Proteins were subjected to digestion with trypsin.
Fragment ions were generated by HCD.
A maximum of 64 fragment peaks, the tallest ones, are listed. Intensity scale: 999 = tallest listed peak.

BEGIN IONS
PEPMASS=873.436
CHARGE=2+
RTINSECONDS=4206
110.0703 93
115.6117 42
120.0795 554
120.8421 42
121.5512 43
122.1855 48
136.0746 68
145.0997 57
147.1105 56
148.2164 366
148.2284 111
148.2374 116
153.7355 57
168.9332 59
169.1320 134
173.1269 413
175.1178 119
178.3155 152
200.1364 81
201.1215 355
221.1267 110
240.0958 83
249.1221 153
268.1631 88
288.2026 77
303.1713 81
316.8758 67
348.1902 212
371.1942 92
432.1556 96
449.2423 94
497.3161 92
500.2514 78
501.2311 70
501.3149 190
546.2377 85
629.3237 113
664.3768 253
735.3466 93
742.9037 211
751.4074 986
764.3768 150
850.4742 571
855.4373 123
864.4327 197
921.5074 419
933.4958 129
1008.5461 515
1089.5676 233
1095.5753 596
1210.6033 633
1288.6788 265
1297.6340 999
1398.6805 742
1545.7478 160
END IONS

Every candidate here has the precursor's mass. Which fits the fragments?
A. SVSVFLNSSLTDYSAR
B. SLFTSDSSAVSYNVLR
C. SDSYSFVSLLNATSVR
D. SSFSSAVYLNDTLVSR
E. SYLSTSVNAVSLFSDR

B, i.e. SLFTSDSSAVSYNVLR. Series b and y, matched ions: 1 for A, 16 for B, 1 for C, 1 for D and 1 for E.

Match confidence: 99%
Annotation:
120.0795 Imm-F
136.0746 Imm-Y
173.1269 a2
175.1178 y1
201.1215 b2
221.1267 int(FT-CO)
249.1221 int(FT)
288.2026 y2
348.1902 b3
449.2423 b4
501.3149 y4
664.3768 y5
751.4074 y6
764.3768 y14-H2O++
850.4742 y7
864.4327 prec-H2O++
921.5074 y8
1008.5461 y9
1095.5753 y10
1210.6033 y11
1297.6340 y12
1398.6805 y13
1545.7478 y14